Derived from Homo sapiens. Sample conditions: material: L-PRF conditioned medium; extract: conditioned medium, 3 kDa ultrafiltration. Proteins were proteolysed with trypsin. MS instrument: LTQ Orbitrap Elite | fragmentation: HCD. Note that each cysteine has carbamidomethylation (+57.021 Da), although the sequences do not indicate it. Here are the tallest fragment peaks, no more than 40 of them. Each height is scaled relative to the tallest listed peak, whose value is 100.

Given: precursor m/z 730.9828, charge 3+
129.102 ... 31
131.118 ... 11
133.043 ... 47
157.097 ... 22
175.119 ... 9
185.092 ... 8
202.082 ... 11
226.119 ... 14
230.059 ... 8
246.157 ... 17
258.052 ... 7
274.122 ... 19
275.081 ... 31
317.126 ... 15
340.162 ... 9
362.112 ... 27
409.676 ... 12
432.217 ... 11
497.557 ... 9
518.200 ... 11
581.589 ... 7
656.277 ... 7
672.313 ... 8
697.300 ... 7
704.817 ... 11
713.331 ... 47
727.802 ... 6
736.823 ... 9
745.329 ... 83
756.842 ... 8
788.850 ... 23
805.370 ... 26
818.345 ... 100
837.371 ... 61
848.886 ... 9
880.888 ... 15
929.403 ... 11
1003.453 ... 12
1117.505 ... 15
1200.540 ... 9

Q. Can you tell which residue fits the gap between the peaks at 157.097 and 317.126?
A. Subtraction gives 160.029, which matches the residue mass of cysteine (C) with carbamidomethylation (160.031).

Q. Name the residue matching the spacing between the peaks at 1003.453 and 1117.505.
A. A gap of 114.052 fits asparagine (N), residue mass 114.043.

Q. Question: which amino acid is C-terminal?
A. R (arginine).

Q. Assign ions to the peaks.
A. y1 at 175.119, y2 at 246.157, y4 at 432.217, y7 at 818.345, y7++ at 409.676, y9 at 1003.453, y10 at 1117.505, y13++ at 745.329, y14++ at 788.850, y15++ at 837.371, y16++ at 880.888, b1 at 157.097, b2 at 317.126, b4 at 518.200, y11-CH4SO at 1200.540, y13-CH4SO++ at 713.331, y13-NH3++ at 736.823, y14-CH4SO++ at 756.842, y15-CH4SO++ at 805.370, y16-CH4SO++ at 848.886, a1 at 129.102, int SP at 185.092, int NS at 202.082, int PQ at 226.119, int CN at 275.081, int CNS at 362.112, int PQM(ox)NGK at 672.313, immonium C(cam) at 133.043

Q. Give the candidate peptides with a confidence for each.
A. (carb)-LCNSPSPQM(ox)NGKPCEGEAR
Conf.: fairly confident, 85%
Alternative assignments: none in contention

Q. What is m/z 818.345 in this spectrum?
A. At m/z 818.345: y7, corresponding to the last 7 residues (PCEGEAR), charge 1+.

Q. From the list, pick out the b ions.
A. b1, b2 and b4.

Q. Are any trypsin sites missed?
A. It has none.

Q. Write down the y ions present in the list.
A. y1, y2, y4, y7, y9, y10, y13, y14, y15 and y16.